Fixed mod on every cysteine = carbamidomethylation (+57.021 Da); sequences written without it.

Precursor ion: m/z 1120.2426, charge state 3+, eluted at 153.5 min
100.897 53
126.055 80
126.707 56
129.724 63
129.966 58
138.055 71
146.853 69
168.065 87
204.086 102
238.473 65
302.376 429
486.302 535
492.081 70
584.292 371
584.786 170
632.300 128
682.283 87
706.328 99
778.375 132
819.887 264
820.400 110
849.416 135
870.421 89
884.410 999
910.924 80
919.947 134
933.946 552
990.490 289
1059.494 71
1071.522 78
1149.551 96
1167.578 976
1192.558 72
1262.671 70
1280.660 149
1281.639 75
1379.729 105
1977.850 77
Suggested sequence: (fo)-DRHDLIAGIDEFLDEVIVLPPGEWDPTIR
Confidence in the match: doubtful
Measured neutral mass: 3357.706 Da
Assigned peaks:
y4 486.302
y10 1167.578
y10++ 584.292
y11 1280.660
y12 1379.729
b6 778.375
b7 849.416
b11++ 632.300
b14++ 819.887
b15++ 884.410
b16++ 933.946
b17++ 990.490
int PPGEWD 682.283
y10++ isotope 584.786
b14++ isotope 820.400

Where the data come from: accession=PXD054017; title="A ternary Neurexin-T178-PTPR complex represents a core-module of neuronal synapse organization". Species in the dataset: Mus musculus and Rattus norvegicus. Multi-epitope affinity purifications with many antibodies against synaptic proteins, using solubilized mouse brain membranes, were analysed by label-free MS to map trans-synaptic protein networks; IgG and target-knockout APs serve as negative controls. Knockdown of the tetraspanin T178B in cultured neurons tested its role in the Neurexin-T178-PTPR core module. The sample: material: brain membrane fraction; treatment: none (input membranes); method: Q Exactive HF-X, HCD top25. The proteins were cleaved with trypsin. Peptides were fragmented with HCD.